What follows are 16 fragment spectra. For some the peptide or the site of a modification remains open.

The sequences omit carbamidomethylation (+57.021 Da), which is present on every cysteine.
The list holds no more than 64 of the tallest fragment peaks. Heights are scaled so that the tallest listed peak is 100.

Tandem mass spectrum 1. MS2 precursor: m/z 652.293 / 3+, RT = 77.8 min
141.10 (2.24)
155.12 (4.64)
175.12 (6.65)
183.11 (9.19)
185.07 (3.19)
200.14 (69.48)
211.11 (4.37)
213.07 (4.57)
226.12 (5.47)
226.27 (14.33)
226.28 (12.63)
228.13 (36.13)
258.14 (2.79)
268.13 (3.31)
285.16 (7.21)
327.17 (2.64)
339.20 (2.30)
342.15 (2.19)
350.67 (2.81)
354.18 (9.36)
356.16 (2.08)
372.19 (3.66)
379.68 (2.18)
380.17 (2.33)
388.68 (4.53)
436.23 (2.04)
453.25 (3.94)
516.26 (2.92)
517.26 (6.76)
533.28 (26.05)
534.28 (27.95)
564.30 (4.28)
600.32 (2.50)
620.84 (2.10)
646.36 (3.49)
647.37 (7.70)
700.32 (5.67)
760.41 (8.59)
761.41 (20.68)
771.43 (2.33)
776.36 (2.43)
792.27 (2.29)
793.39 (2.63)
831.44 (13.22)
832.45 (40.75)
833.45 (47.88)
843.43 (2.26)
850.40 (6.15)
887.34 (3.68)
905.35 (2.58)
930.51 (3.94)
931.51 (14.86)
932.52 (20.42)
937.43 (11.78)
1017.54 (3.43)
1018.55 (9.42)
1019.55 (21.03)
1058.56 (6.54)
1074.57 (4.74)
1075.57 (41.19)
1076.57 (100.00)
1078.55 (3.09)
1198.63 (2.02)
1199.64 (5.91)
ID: no reliable match
Measured neutral mass: 1953.857 Da

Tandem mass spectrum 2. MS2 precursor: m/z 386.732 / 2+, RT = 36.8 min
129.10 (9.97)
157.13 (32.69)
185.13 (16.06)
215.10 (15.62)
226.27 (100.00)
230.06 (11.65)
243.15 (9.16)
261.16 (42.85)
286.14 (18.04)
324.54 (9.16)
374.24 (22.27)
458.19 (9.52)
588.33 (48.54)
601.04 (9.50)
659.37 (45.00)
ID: IADVLNK - 80%
Measured neutral mass: 771.449 Da
Peak assignments: 129.10 -> y1-H2O+; 157.13 -> a2+; 185.13 -> b2+; 215.10 -> internal DV; 243.15 -> y2-H2O+; 261.16 -> y2+; 286.14 -> internal ADV; 374.24 -> y3+; 588.33 -> y5+; 659.37 -> y6+

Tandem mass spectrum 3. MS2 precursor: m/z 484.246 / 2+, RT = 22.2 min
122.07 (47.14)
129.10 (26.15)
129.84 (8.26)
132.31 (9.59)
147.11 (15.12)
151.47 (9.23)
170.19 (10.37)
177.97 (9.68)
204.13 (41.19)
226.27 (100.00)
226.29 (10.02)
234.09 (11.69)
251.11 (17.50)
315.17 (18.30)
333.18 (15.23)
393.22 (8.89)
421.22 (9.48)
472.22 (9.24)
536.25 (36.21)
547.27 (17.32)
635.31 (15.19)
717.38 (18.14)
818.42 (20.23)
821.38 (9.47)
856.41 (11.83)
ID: unidentified
Measured neutral mass: 966.477 Da

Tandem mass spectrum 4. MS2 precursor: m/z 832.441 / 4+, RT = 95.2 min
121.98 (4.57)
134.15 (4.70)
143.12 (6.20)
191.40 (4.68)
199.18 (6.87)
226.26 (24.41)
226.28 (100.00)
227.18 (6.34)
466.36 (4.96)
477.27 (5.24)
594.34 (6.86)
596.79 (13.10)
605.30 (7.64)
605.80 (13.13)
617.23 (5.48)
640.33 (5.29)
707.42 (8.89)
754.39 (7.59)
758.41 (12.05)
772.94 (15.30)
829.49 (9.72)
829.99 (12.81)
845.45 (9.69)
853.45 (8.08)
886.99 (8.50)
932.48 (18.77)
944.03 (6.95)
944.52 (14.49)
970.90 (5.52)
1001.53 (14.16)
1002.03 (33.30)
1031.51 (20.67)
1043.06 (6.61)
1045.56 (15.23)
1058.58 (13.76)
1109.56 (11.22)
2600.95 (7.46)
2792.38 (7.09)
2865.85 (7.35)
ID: no peptide assigned
Measured neutral mass: 3325.735 Da

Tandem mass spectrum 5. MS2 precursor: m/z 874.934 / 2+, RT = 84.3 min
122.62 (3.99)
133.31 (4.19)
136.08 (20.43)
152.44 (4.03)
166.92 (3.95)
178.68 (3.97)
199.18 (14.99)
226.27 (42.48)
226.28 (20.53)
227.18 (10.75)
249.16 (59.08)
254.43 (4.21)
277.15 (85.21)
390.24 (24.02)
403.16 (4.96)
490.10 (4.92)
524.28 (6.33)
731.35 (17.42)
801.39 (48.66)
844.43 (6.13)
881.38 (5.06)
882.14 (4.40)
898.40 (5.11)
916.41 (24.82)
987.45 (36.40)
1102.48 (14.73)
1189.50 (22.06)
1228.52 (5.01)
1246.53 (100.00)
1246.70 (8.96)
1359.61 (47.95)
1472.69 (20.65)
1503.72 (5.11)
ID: no confident match
Measured neutral mass: 1747.853 Da

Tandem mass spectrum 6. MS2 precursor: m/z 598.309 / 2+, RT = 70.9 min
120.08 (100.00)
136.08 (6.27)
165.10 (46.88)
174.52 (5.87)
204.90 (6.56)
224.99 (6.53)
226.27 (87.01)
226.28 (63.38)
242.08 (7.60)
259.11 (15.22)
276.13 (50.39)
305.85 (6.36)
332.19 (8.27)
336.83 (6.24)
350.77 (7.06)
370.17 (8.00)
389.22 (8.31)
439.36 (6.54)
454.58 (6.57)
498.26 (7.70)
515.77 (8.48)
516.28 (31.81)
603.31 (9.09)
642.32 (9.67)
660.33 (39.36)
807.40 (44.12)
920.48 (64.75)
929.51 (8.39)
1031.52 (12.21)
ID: AGFFLGDGAGVGK - 35%; or AGFFIGDGAGVGK - 35%; or AGFLFGDGAGVGK - 5%
Measured neutral mass: 1194.603 Da
Peak assignments, taking the likeliest candidate: 120.08 -> immonium F; 276.13 -> b3+; 603.31 -> y7+; 642.32 -> y8-H2O+; 660.33 -> y8+; 920.48 -> y10+

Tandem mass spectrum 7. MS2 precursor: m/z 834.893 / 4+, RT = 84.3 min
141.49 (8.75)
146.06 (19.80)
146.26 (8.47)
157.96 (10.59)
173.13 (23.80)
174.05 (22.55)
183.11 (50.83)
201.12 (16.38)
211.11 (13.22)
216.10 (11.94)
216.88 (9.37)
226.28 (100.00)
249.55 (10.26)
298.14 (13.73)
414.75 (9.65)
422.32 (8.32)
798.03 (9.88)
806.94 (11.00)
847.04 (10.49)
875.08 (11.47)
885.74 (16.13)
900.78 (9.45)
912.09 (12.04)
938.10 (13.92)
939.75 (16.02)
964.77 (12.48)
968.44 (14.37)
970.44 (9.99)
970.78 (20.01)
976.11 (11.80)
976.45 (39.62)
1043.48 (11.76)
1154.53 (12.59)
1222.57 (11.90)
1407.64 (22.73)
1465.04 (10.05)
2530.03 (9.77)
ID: unidentified
Measured neutral mass: 3335.543 Da

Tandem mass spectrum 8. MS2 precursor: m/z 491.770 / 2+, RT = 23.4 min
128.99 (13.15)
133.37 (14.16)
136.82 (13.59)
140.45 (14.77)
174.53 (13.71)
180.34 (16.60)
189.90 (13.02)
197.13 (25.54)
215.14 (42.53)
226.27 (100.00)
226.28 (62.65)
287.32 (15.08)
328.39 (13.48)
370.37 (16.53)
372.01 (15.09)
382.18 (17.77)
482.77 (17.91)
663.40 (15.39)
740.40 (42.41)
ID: no reliable match
Measured neutral mass: 981.525 Da

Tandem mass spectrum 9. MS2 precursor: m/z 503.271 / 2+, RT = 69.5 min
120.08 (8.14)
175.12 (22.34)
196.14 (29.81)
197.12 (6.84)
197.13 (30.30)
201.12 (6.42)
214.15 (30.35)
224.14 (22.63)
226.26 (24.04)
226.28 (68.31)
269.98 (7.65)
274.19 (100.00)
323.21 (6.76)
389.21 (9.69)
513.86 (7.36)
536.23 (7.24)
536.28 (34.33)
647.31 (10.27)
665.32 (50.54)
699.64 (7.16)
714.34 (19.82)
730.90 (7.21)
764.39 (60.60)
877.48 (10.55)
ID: IINEFDVR - 95%
Molecular formula: C45H72N12O14; Matched intensity: 45%; Source protein: Bifunctional purine biosynthesis protein PurH (purH, P74741); Measured neutral mass: 1004.527 Da; Order taken from the database: I1-N3
Peak assignments: 120.08 -> immonium F; 175.12 -> y1+; 274.19 -> y2+; 323.21 -> b3-H2O+; 389.21 -> y3+; 536.28 -> y4+; 647.31 -> y5-H2O+; 665.32 -> y5+; 714.34 -> b6-H2O+

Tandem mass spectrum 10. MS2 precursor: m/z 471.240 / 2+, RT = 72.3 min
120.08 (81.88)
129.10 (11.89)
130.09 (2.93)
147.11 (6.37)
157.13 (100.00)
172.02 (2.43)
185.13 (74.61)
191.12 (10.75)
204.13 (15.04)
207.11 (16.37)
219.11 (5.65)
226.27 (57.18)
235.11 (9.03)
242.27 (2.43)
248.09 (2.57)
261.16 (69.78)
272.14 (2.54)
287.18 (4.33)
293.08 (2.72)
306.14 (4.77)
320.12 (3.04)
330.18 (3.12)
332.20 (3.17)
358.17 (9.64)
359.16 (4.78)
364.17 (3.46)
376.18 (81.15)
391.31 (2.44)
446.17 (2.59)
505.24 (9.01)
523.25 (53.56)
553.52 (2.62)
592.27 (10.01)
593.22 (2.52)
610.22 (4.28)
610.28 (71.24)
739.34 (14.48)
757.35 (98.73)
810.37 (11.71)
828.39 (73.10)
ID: AIFGYQDK - 35%
Measured neutral mass: 940.465 Da
Peak assignments: 120.08 -> immonium F; 129.10 -> y1-H2O+; 130.09 -> y1-NH3+; 147.11 -> y1+; 157.13 -> a2+; 185.13 -> b2+; 332.20 -> b3+; 592.27 -> y5-H2O+; 610.28 -> y5+; 739.34 -> y6-H2O+; 757.35 -> y6+

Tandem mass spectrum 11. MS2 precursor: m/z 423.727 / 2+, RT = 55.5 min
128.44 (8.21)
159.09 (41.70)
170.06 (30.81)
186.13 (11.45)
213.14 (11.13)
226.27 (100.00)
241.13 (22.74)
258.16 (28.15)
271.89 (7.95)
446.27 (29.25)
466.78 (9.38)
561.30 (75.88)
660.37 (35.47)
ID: WVDALSR - 95%
Molecular formula: C38H59N11O11; Matched intensity: 51%; Source protein: Aldehyde dehydrogenase domain-containing protein (CHLRE_12g500150v5, A0A2K3D399); Measured neutral mass: 845.439 Da; Order taken from the database: A4-R7
Peak assignments: 159.09 -> immonium W; 258.16 -> a2+; 446.27 -> y4+; 561.30 -> y5+; 660.37 -> y6+

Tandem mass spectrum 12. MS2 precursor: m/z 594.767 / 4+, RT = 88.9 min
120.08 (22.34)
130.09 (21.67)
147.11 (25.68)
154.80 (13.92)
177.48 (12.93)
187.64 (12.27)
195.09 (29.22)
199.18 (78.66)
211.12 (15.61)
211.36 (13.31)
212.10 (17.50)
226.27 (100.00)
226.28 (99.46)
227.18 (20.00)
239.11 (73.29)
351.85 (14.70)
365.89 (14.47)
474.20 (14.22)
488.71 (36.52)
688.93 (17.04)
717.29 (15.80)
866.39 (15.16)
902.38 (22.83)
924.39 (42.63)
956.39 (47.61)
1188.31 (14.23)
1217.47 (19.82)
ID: none found
Measured neutral mass: 2375.039 Da

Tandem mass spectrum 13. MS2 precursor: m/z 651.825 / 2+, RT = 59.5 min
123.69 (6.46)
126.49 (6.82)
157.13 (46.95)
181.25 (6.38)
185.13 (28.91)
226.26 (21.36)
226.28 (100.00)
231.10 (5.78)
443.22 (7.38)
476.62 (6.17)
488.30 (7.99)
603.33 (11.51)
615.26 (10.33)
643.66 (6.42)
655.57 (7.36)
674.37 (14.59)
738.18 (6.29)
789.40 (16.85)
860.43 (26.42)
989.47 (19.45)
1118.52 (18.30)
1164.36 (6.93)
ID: none found
Measured neutral mass: 1301.635 Da

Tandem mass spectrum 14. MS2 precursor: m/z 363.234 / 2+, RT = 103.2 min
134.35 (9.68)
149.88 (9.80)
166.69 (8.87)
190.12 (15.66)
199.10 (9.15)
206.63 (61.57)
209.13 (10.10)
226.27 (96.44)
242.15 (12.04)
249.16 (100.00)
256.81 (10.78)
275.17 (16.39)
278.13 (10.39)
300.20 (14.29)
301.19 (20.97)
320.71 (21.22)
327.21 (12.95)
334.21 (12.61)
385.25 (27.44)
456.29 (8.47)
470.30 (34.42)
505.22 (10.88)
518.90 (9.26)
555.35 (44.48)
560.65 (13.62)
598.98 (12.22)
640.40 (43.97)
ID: no confident match
Measured neutral mass: 724.453 Da

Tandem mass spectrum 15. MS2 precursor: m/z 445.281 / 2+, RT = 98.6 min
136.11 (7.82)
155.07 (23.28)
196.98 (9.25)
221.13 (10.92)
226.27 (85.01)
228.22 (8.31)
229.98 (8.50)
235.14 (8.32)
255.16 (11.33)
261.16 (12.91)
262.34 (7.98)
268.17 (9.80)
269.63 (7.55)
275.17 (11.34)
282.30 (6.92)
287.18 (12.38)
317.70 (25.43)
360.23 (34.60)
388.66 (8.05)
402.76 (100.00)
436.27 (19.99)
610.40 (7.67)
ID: no reliable match
Measured neutral mass: 888.547 Da

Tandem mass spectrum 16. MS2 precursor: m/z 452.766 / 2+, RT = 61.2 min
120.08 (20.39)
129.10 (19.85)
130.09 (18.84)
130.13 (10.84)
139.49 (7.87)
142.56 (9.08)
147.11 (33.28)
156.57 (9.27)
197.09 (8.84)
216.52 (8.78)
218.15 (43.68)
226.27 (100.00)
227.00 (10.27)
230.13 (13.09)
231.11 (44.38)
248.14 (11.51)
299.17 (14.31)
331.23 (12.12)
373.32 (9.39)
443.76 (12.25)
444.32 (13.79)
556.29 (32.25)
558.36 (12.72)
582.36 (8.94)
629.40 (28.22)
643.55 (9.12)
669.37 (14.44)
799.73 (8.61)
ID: QFANLLAK - 99%
Molecular formula: C42H69N11O11; Matched intensity: 53%; Source protein: DNA-directed RNA polymerase subunit beta'' (rpoC2, Q7PCJ6); Measured neutral mass: 903.517 Da; Order taken from the database: Q1-F2
Peak assignments: 120.08 -> immonium F; 129.10 -> y1-H2O+; 130.09 -> y1-NH3+; 147.11 -> y1+; 218.15 -> y2+; 248.14 -> a2+; 299.17 -> internal ANL; 331.23 -> y3+; 443.76 -> precursor-H2O++; 444.32 -> y4+; 556.29 -> b5-H2O+; 558.36 -> y5+; 629.40 -> y6+; 669.37 -> b6-H2O+

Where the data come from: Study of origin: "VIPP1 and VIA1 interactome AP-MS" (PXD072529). The study covers Synechocystis sp. PCC 6803 and Chlamydomonas reinhardtii. The sample: extract: co-immunoprecipitation eluate, in-gel trypsin digest. Proteins were cut into peptides with trypsin. Tandem mass spectra were obtained by HCD.